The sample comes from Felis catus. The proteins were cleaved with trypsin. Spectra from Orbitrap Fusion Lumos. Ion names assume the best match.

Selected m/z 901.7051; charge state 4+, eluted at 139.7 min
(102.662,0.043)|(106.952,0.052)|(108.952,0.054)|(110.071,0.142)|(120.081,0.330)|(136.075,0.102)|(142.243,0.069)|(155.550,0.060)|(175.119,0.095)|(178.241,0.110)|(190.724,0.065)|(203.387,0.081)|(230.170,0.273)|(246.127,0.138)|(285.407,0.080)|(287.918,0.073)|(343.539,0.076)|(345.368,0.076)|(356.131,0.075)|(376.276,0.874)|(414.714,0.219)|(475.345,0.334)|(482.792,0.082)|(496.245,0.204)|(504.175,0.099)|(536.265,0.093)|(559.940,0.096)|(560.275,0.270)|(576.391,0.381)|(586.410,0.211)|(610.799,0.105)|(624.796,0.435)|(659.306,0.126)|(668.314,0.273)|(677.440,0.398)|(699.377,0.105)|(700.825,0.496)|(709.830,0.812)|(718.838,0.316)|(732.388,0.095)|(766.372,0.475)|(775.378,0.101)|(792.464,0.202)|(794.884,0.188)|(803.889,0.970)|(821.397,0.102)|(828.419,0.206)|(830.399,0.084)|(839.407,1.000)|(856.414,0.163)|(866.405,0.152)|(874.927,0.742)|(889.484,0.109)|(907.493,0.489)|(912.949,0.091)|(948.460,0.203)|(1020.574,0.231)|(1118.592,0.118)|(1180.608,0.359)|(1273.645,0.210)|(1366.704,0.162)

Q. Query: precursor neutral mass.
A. First m/z − 1.00728, then × 4: 3602.791 Da.

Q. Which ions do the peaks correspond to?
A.
  376.276 y(1) +K(tmt)
  475.345 y(2) +V
  576.391 y(3) +T
  677.440 y(4) +T
  792.464 y(5) +D
  907.493 y(6) +D
  1020.574 y(7) +L
  1180.608 y(8) +C(cam)
  1366.704 y(10) +SV
  699.377 b(4)
  828.419 b(5) +E
  414.714 b(5)(2+)
  496.245 b(6)(2+) +Y
  560.275 b(7)(2+) +Q
  624.796 b(8)(2+) +E
  668.314 b(9)(2+) +S
  718.838 b(10)(2+) +T
  775.378 b(11)(2+) +I
  803.889 b(12)(2+) +G
  839.407 b(13)(2+) +A
  874.927 b(14)(2+) +A
  948.460 b(15)(2+) +F
  889.484 y(6)-H2O
  659.306 b(9)-H2O(2+)
  709.830 b(10)-H2O(2+)
  766.372 b(11)-H2O(2+)
  794.884 b(12)-H2O(2+)
  830.399 b(13)-H2O(2+)
  866.405 b(14)-NH3(2+)
  504.175 internal-C(cam)LDD
  110.071 immonium H
  120.081 immonium F
  136.075 immonium Y
  230.170 whole tag

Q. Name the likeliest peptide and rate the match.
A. (tmt)-GQFHEYQESTIGAAFLTQSVC(cam)LDDTTVK(tmt)
Confidence: 99%

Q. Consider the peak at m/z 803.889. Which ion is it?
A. Peak m/z 803.889 -> b(12)(2+): the first 12 residues (GQFHEYQESTIG), charge 2+.